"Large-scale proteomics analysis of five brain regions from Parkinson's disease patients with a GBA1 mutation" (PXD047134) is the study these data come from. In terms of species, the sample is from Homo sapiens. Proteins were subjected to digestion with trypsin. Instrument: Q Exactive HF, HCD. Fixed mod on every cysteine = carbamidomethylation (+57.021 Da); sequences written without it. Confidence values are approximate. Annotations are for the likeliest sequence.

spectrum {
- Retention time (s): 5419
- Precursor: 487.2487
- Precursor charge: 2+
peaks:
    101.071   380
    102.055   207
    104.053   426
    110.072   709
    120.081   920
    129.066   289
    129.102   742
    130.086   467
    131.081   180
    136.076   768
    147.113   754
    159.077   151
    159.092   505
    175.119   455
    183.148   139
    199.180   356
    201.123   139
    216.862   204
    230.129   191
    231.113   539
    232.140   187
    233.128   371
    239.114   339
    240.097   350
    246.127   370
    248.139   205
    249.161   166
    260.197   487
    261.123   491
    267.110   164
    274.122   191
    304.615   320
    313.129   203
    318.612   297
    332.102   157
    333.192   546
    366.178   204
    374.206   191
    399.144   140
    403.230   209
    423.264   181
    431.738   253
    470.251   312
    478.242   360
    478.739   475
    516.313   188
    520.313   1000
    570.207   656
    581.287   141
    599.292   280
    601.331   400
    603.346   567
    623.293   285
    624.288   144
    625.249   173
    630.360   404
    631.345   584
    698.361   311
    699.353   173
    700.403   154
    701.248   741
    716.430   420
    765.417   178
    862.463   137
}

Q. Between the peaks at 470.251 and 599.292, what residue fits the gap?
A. Spacing 129.041 -> glutamate (E), residue mass 129.043.

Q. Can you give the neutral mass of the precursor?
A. Evaluating 2 × (m/z − 1.00728) gives 972.483 Da.

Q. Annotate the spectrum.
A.
ion	m/z
a1	101.071
immonium E	102.055
immonium H	110.072
immonium F	120.081
y1-H2O	129.102
y1-NH3	130.086
y1	147.113
immonium W	159.092
a2	248.139
y2	333.192
int(VEH)	366.178
y3	470.251
precursor-H2O++	478.242
precursor-NH3++	478.739
y4-H2O	581.287
y4	599.292
b5-H2O	623.293
y5	698.361

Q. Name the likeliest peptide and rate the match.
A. QFVEHWK - 99%